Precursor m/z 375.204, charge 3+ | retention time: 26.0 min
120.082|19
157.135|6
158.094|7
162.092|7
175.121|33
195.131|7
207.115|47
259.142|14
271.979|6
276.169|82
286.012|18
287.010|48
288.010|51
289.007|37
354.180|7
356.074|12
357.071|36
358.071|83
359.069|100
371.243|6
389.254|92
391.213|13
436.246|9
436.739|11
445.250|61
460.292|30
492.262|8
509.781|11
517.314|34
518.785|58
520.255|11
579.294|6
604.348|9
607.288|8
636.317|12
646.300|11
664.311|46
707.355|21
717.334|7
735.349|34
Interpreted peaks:
ion	m/z
y1 +R	175.121
y2 +T	276.169
y3 +L	389.254
y3^2+	195.131
y4 +A	460.292
y5 +G	517.314
y6 +S	604.348
y8^2+ +RE	445.250
y9^2+ +F	518.785
b3 +SFR	391.213
b4 +E	520.255
b5 +S	607.288
b6 +G	664.311
b7 +A	735.349
y1-17	158.094
y2-17	259.142
y3-18	371.243
y8-18^2+	436.246
y8-17^2+	436.739
y9-18^2+	509.781
b6-18	646.300
b7-18	717.334
a2	207.115
a4	492.262
a5	579.294
a6	636.317
a7	707.355
F immonium	120.082
Putative peptide: SFRESGALTR (very high, 99%)
Modifications: none
Molecular formula: C47H78N16O16
Explained intensity: 63%
Backbone bonds with an ion: 9 of 9
From protein: Transcription factor E4F1 (E4F1, Q66K89)
Protein positions: 256-265
Neutral mass: 1122.590 Da
Order not fixed by the main ion series: none

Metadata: The material is from Homo sapiens. Digest: trypsin. Peptides were fragmented with HCD.